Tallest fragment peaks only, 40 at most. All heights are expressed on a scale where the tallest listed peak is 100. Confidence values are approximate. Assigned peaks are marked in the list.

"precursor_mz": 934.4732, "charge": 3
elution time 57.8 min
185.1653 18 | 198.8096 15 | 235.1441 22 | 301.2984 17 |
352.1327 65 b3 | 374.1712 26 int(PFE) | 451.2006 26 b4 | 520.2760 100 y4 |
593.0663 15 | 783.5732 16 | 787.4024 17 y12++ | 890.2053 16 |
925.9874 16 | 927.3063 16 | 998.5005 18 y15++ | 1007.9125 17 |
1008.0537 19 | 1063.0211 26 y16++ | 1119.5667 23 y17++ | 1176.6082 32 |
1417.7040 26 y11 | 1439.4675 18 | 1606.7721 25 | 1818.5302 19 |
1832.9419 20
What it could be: {"GMYVLLEQFFRPPYTIYYPFEK": "90%"}
PTMs: none; Formula: C139H193N27O33S; Calculated monoisotopic mass: 2800.3975 Da; Precursor mass error: +0.1 ppm; Backbone bonds with an ion: 8 of 21; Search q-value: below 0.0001; Taxon: Chaetomium thermophilum; Order not fixed by the main ion series: G1-Y3, Q8-F10, P12-Y18, P19-K22

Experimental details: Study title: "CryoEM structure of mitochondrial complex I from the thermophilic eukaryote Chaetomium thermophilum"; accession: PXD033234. The analysed material came from Thermochaetoides thermophila. Experimental condition: material: purified mitochondrial complex I. Proteolytic enzyme: trypsin. Instrument: Orbitrap Fusion Lumos; fragmentation: HCD.